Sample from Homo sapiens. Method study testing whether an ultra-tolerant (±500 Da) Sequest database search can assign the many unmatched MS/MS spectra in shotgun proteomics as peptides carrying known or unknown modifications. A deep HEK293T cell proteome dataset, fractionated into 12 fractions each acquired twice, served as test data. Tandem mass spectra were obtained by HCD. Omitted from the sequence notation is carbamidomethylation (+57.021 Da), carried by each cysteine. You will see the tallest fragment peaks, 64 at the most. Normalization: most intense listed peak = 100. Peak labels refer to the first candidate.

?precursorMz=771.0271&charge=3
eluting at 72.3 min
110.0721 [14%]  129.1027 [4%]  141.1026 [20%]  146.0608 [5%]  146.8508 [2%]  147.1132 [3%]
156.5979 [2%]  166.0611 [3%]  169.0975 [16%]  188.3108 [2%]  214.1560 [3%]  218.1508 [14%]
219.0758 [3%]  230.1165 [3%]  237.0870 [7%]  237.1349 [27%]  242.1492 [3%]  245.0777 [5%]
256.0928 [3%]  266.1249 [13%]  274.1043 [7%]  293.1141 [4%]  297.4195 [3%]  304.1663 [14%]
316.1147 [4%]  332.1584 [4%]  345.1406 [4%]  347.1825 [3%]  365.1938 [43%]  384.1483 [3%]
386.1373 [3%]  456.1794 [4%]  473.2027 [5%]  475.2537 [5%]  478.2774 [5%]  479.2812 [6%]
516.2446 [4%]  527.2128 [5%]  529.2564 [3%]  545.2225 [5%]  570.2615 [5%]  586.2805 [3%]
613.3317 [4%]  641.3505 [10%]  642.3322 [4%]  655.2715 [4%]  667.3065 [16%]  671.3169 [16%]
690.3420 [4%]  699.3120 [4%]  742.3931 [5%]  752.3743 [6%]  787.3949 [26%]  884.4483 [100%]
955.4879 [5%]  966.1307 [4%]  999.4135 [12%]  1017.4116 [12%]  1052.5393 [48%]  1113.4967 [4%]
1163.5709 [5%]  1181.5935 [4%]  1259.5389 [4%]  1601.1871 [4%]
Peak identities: y_1-18 129.1027, internal PA-28 141.1026, y_1 147.1132, internal PA 169.0975, y_2 218.1508, internal GAT 230.1165, internal DE 245.0777, b_3-18 256.0928, b_3 274.1043, internal DEA 316.1147, internal ATGD 345.1406, b_5-18 456.1794, y_5 475.2537, b_6-18 527.2128, b_6 545.2225, y_6-17 586.2805, b_8-18 655.2715, y_7 690.3420, y_8 787.3949, y_9 884.4483, y_10 955.4879, b_12-18 999.4135, b_12 1017.4116, y_11 1052.5393, y_12-18 1163.5709, y_12 1181.5935, b_14 1259.5389
Candidate: GTDEAAGATGDAIEPAPPSQGAEAK
Probability correct: 98%
Elemental formula: C95H151N27O40; Precursor error: -0.7 ppm; Bond coverage: 12 of 24; Species: Homo sapiens; Precursor neutral mass: 2310.059 Da